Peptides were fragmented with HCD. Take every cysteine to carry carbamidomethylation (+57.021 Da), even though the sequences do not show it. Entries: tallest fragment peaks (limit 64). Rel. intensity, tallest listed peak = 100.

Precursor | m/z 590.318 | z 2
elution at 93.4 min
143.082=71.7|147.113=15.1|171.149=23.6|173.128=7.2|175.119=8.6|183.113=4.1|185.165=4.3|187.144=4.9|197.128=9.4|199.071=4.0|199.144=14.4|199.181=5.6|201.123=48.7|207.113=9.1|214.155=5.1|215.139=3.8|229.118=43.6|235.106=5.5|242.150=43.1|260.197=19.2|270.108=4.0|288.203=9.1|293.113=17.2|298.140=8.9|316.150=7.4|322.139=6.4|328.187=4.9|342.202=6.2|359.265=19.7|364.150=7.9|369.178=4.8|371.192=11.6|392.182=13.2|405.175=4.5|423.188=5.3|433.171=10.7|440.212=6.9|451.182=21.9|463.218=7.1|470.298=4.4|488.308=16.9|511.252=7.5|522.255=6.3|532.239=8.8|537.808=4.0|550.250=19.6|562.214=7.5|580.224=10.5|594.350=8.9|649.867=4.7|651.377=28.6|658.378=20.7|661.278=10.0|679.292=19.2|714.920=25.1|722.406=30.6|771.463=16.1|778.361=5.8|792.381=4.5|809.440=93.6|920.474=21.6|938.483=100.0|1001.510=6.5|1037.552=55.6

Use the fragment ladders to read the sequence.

The neutral mass calculated from the precursor m/z 590.318 and charge 2+ is 1178.621 Da.

Reading from the C-terminal end, the y series starts at water plus a proton (19.018):
y1 147.113: +128.095 = K
y2 260.197: +113.084 = L/I
y3 359.265: +99.068 = V
y4 488.308: +129.043 = E
y5 651.377: +163.069 = Y
y6 722.406: +71.029 = A
y7 809.440: +87.034 = S
y8 938.483: +129.043 = E
y9 1037.552: +99.069 = V
How far from the last y ion to MH+? 142.08 = a gap consistent with A + A

b ions, from the N-terminus, starting at a proton (1.007):
b? 143.082: +142.075 = a gap consistent with A + A
b? 242.150: +99.068 = V
b? 371.192: +129.042 = E

Reading, N- to C-terminus: (142.075 Da)VESAYEVLK (unresolved stretches are given as masses). Each L may be isoleucine.

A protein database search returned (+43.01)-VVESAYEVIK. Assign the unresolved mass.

(+43.01)-V weighs 142.074, for the gap of 142.075.
Calculated mass 1178.618 Da; observed 1178.621 Da.

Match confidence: confident, 99%
Fragment annotation: {"143.082": "b1", "147.113": "y1", "201.123": "VE-CO internal", "207.113": "AY-CO internal", "214.155": "a2", "229.118": "VE internal", "235.106": "AY internal", "242.150": "b2", "260.197": "y2", "293.113": "YE internal", "298.140": "VES-H2O internal", "316.150": "VES internal", "322.139": "SAY internal", "342.202": "EVI internal", "359.265": "y3", "364.150": "AYE internal", "371.192": "b3", "392.182": "YEV internal", "440.212": "b4-H2O", "451.182": "ESAY internal", "463.218": "AYEV internal", "470.298": "y4-H2O", "488.308": "y4", "511.252": "b5-H2O", "651.377": "y5", "722.406": "y6", "809.440": "y7", "920.474": "y8-H2O", "938.483": "y8", "1037.552": "y9"}